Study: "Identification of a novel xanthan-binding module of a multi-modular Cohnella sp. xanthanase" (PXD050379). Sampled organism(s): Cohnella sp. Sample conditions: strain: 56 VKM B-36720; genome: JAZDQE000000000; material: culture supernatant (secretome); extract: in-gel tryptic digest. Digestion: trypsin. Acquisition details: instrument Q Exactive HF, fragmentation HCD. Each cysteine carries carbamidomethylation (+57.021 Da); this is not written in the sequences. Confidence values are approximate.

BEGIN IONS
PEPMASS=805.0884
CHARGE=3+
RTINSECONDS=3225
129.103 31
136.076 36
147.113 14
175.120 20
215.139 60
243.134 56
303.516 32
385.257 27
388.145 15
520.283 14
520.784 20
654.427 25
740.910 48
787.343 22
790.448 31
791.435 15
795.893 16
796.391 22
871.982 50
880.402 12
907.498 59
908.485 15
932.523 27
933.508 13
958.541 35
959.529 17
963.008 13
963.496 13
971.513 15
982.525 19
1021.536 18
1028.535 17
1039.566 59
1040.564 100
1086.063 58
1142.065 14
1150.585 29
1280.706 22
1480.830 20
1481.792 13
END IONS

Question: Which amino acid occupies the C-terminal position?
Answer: R = arginine.

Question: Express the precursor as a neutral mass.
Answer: The neutral mass is 2412.243 Da, from (m/z − 1.00728) × 3.

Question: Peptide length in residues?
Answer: Its length is 21 residues.

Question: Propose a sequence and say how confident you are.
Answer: IEDNQAYVSLGYKYDGVIPLR (0.99)

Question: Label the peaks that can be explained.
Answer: 175.120 = y1 | 385.257 = y3 | 654.427 = y6 | 932.523 = y8 | 1280.706 = y11 | 1480.830 = y13 | 740.910 = y13++ | 790.448 = y14++ | 871.982 = y15++ | 907.498 = y16++ | 1086.063 = y19++ | 1150.585 = y20++ | 243.134 = b2 | 963.008 = y17-NH3++ | 1142.065 = y20-NH3++ | 215.139 = a2 | 136.076 = immonium Y